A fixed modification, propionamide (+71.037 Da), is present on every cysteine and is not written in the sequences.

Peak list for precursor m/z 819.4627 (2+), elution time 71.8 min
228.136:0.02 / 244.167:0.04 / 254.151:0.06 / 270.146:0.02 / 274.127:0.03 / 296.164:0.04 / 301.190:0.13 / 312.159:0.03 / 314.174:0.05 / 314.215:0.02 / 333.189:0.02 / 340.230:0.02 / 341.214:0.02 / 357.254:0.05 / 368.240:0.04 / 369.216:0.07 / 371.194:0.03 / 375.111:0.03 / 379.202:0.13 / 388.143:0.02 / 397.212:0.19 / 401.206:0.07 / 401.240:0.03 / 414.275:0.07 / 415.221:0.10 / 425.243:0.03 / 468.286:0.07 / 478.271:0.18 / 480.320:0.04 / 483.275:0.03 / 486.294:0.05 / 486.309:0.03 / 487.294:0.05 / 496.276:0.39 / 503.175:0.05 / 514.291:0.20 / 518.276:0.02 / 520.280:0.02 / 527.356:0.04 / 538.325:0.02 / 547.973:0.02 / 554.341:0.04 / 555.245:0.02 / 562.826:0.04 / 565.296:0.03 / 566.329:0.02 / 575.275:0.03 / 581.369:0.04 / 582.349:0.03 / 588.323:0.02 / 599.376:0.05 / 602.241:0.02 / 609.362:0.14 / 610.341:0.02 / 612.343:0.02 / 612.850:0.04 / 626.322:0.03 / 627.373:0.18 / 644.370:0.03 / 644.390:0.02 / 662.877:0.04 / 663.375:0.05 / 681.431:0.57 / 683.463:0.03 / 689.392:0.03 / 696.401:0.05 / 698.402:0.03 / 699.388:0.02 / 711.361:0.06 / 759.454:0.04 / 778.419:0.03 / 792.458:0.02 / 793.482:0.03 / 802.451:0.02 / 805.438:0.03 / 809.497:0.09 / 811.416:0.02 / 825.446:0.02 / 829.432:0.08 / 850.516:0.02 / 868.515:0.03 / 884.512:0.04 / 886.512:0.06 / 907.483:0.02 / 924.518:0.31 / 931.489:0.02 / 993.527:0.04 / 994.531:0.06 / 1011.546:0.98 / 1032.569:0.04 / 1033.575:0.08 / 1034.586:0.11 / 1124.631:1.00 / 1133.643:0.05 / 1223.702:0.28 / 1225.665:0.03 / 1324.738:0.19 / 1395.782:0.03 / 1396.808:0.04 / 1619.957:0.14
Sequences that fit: {"ELATVLSDQPGLLGPK": "99%"}
Mods: none; Matched intensity: 68%; Bonds covered: 12 of 15; From protein: Nck-associated protein 1 (NCKAP1, Q9Y2A7); Protein positions: 352-367; Organism: Homo sapiens
Matched peaks: y2 at 244.167; b3-H2O at 296.164; y3 at 301.190; b3 at 314.174; b4-H2O at 397.212; internal TVLS at 401.240; y4 at 414.275; b4 at 415.221; a5 at 486.294; b5-H2O at 496.276; b5 at 514.291; y5 at 527.356; y11^2 at 562.826; a6 at 599.376; b6-H2O at 609.362; y12^2 at 612.343; b6 at 627.373; y13^2 at 662.877; y13^2+i at 663.375; y7 at 681.431; y14-H2O^2 at 689.392; b7-H2O at 696.401; y14^2 at 698.402; y8-NH3 at 792.458; y8 at 809.497; b8-H2O at 811.416; b8 at 829.432; y9-NH3 at 907.483; y9 at 924.518; y10-H2O at 993.527; y10-NH3 at 994.531; y10 at 1011.546; y11 at 1124.631; y12 at 1223.702; y13 at 1324.738; y14 at 1395.782

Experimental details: The origin of the sample is Homo sapiens. Recorded for this sample: material: cerebral cortex; clinical group: Alzheimer disease; extract: sarkosyl-insoluble fraction. Peptides were generated by digestion with trypsin. Mass spectrometer used: timsTOF Pro.